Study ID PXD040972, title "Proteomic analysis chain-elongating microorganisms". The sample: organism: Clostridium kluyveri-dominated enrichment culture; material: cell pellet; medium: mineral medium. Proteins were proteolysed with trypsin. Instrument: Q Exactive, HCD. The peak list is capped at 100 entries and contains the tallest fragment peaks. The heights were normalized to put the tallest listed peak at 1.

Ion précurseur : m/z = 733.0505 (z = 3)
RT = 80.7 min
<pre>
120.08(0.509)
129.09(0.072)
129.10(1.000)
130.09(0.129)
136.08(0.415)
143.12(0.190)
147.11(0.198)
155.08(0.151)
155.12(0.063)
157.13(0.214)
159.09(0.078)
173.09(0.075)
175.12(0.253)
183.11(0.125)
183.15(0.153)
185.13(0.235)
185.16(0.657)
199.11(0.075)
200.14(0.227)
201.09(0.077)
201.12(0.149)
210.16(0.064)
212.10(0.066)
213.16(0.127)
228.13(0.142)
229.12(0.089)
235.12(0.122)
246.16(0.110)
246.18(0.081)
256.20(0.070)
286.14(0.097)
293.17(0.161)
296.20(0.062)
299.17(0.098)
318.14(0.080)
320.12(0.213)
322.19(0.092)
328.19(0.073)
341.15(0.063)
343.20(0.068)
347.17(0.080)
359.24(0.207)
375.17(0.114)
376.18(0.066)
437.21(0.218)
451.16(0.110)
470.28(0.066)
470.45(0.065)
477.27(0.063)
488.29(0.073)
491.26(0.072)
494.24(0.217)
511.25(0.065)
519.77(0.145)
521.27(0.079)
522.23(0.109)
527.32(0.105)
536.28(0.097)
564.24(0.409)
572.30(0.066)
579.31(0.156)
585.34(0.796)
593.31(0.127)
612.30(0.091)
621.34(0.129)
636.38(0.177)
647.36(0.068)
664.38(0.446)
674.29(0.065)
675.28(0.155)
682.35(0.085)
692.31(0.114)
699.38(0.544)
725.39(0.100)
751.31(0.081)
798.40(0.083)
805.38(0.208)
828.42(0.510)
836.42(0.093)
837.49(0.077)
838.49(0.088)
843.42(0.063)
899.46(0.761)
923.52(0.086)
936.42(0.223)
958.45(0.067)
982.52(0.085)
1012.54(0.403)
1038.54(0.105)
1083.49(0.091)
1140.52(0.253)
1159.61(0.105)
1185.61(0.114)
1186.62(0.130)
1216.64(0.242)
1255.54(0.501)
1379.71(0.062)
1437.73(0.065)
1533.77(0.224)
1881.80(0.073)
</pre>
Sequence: KVDAIHPGYGFLAENPELAR 0.99
Formula: C100H153N27O29
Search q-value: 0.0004
Identified fragments: 175.12 = y1, 246.16 = y2, 359.24 = y3, 488.29 = y4, 585.34 = y5, 293.17 = y5²⁺, 699.38 = y6, 828.42 = y7, 899.46 = y8, 1012.54 = y9, 1159.61 = y10, 1216.64 = y11, 1379.71 = y12, 1533.77 = y14, 343.20 = b3, 527.32 = b5, 664.38 = b6, 491.26 = b9²⁺, 1038.54 = b10, 519.77 = b10²⁺, 1185.61 = b11, 593.31 = b11²⁺, 470.28 = y4-H2O, 682.35 = y6-NH3, 210.16 = b2-H2O, 199.11 = b4-NH3²⁺, 647.36 = b6-NH3, 511.25 = b10-NH3²⁺, 798.40 = b15-NH3²⁺, 636.38 = a6, 155.08 = internal PG, 157.13 = internal AI-CO, 173.09 = internal AE-CO, 185.13 = internal AI, 201.09 = internal AE, 212.10 = internal NP, 235.12 = internal HP, 286.14 = internal VDA, 318.14 = internal PGY, 322.19 = internal AIH, 341.15 = internal ENP, 375.17 = internal PGYG, 437.21 = internal DAIH, 522.23 = internal PGYGF, 120.08 = immonium F, 136.08 = immonium Y, 1186.62 = b11 M+1